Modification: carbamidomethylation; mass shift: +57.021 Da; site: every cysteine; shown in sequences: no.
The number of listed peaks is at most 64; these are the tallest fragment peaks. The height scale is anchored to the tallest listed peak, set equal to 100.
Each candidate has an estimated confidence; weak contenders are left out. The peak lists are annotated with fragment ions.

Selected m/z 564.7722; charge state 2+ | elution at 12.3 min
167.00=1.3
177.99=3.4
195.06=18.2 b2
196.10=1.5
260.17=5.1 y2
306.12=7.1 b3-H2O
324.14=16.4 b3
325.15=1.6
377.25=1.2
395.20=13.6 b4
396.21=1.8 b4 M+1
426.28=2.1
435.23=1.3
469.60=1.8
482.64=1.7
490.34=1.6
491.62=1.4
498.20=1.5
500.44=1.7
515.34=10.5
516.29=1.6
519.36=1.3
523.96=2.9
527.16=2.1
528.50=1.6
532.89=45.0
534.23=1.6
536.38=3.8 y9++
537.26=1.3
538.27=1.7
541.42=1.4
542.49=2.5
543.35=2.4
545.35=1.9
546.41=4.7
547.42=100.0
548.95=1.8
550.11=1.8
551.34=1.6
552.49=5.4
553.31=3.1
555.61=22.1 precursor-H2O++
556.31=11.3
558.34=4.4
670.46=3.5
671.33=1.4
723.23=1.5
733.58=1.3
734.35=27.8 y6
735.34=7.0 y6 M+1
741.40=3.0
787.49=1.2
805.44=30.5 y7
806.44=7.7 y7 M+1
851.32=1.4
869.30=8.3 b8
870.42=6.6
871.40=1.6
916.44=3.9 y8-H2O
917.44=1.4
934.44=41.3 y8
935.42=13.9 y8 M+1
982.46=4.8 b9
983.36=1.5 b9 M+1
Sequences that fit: {"GHEAPM(ox)TEIK": "99%"}
Molecular formula: C47H77N13O17S
Observed mass: 1127.530 Da
Termini: one end was not made by the enzyme
Residues whose order the peaks leave open: P5-E8

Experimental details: Experimental condition: run type: standard; material: synthetic tryptic peptide pool. Instrument used: Orbitrap Fusion ETD. Fragmentation used: CID. Fragment m/z values are accurate only to about 0.5. Source: synthetic peptides.